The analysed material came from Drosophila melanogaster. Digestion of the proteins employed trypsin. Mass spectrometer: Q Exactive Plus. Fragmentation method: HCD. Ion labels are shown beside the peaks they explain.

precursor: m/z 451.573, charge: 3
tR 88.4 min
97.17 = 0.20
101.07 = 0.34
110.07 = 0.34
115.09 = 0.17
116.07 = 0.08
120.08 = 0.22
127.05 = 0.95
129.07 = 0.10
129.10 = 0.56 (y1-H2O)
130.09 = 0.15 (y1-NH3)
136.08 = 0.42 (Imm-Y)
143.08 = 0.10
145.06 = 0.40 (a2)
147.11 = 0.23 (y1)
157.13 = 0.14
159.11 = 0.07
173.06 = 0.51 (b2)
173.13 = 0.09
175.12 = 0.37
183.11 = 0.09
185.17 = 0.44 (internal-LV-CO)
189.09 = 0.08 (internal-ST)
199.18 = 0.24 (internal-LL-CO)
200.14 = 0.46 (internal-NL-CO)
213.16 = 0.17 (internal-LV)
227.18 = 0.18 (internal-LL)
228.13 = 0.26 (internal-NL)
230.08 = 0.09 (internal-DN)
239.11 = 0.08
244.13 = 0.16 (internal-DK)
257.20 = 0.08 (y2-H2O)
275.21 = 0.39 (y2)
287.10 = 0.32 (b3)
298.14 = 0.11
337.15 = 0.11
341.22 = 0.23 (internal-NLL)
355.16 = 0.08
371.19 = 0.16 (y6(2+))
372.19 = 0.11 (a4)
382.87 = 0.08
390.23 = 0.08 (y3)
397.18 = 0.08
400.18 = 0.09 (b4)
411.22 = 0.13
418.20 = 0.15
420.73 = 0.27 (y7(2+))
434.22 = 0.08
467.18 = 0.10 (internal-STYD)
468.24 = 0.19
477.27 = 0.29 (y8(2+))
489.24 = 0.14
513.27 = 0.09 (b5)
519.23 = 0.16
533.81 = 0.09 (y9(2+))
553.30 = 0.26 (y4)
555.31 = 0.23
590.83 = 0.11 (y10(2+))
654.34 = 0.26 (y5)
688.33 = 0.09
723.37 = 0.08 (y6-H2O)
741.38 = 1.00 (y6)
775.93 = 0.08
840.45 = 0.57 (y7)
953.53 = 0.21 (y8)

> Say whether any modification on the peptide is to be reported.
No, none to report.

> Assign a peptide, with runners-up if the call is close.
GDNLLVSTYDKK (confident)